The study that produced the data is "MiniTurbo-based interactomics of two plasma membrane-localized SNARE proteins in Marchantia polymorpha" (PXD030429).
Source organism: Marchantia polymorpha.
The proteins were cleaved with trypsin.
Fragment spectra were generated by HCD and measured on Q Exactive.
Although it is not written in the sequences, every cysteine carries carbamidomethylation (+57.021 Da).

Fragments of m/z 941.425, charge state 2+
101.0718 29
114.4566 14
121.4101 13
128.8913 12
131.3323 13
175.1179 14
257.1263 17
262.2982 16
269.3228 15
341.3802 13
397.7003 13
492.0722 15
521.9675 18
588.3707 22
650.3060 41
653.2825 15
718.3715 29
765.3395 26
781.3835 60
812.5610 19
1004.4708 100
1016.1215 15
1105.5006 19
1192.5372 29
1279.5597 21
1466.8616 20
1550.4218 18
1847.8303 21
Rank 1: AGQTSGTSSTPAADGTTTDR [90%]
Formula: C72H120N24O35 | Monoisotopic mass: 1880.8348 Da | Share of listed intensity explained: 45% | Bond coverage: 8 of 19 | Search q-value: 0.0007 | From protein: Uncharacterized protein (AXG93_773s1690, A0A176WA71) | Location: 115-134 | Taxon: Marchantia polymorpha | Residues whose order the peaks leave open: A1-Q3, T4-T7, P11-A13, G15-D19
Marked peaks: 101.0718 (a2) | 175.1179 (y1) | 257.1263 (b3) | 650.3060 (y6) | 765.3395 (y7) | 1004.4708 (y10) | 1105.5006 (y11) | 1192.5372 (y12) | 1279.5597 (y13)